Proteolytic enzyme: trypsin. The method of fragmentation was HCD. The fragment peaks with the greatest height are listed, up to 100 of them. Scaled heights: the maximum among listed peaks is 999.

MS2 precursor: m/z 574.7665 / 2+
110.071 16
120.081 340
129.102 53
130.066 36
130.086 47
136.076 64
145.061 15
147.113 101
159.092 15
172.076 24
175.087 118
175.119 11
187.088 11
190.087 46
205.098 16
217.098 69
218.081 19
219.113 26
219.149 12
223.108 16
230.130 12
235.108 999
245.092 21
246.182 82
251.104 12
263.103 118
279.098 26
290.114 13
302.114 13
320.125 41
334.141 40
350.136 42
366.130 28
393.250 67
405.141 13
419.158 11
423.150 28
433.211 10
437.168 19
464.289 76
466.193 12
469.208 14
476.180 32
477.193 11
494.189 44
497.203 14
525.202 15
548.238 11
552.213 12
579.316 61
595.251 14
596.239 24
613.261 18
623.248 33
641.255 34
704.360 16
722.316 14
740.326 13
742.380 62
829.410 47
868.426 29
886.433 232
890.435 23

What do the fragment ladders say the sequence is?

The precursor is at m/z 574.7665, its charge is 2+, and its neutral mass is 1147.518 Da.

In the y series, reading runs from the C-terminus and begins at water plus a proton (19.018):
y1 147.113: +128.095 = K
y2 246.182: +99.069 = V
y3 393.250: +147.068 = F
y4 464.289: +71.039 = A
y5 579.316: +115.027 = D
y6 742.380: +163.064 = Y
y7 829.410: +87.030 = S
y8 886.433: +57.023 = G
Gap between the last y ion and the whole peptide (MH+): 262.09 = perhaps D + F, or M + M (order unknown)

b ions: N-terminus first, starting mass one proton (1.007):
b2 263.103: +262.096 = perhaps D + F, or M + M (order unknown)
b3 320.125: +57.022 = G

That gives (262.096 Da)GSYDAFVK; these steps do not settle the rest.

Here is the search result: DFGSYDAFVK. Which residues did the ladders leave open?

262.096: DF, 262.095 by calculation
Peptide mass: 1147.519 Da (calculated).

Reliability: almost certain, 99%
Fragment matches: {"235.108": "a2", "120.081": "imm(F)", "886.433": "y8", "263.103": "b2", "147.113": "y1", "246.182": "y2", "464.289": "y4", "393.250": "y3", "136.076": "imm(Y)", "742.380": "y6", "579.316": "y5", "129.102": "y1-H2O", "829.410": "y7", "130.086": "y1-NH3", "350.136": "YDA internal", "320.125": "b3", "334.141": "DAF internal", "868.426": "y8-H2O", "366.130": "SYD internal", "423.150": "GSYD internal", "219.113": "AF internal", "279.098": "YD internal", "245.092": "b2-H2O", "437.168": "SYDA internal", "205.098": "FG internal", "223.108": "SY-CO internal", "145.061": "GS internal", "497.203": "YDAF internal", "302.114": "b3-H2O", "552.213": "b5-H2O", "251.104": "SY internal", "433.211": "DAFV internal"}